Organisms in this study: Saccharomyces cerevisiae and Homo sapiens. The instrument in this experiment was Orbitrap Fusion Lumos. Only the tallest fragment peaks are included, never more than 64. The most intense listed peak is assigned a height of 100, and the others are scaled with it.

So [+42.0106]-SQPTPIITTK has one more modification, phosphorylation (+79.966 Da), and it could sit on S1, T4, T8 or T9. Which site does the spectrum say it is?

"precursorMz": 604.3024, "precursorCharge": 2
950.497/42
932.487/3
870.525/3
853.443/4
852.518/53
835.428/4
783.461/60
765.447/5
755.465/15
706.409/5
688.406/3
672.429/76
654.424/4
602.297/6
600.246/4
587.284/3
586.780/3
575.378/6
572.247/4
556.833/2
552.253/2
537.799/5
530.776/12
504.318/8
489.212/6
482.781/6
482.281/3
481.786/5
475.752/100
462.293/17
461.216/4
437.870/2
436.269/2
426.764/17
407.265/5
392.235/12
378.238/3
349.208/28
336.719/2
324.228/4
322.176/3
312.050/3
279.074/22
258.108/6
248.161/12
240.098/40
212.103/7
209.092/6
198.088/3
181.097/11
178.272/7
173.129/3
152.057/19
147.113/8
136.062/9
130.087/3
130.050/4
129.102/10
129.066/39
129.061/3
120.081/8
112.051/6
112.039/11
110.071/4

A fit to b2 at 258.108, y8(2+) at 475.752 and y8 at 950.497 is obtained with T4 and not with S1. Ion evidence (y3 at 349.208, y4 at 462.293 and y6 at 672.429) fits T4, not T8. T4 fits y3 at 349.208, y4 at 462.293 and y6 at 672.429; the alternative, T9, fails to. T4 bears the modification, and the peptide is [+42.0106]-SQPT[+79.9663]PIITTK.

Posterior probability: 99%
Peak assignments: y1-18 (129.102) | b1 (130.050) | y1-17 (130.087) | y1 (147.113) | b2-18 (240.098) | y2 (248.161) | b2 (258.108) | PT[+79.9663] internal (279.074) | PII internal (324.228) | y6(2+) (336.719) | y3 (349.208) | y7-98(2+) (378.238) | y8-98(2+) (426.764) | y4 (462.293) | y8(2+) (475.752) | PT[+79.9663]PI internal (489.212) | y9-18(2+) (530.776) | y5 (575.378) | PT[+79.9663]PII internal (602.297) | y6-18 (654.424) | y6 (672.429) | y7-98 (755.465) | y7-18 (835.428) | y8-98 (852.518) | y7 (853.443) | y8-18 (932.487) | y8 (950.497)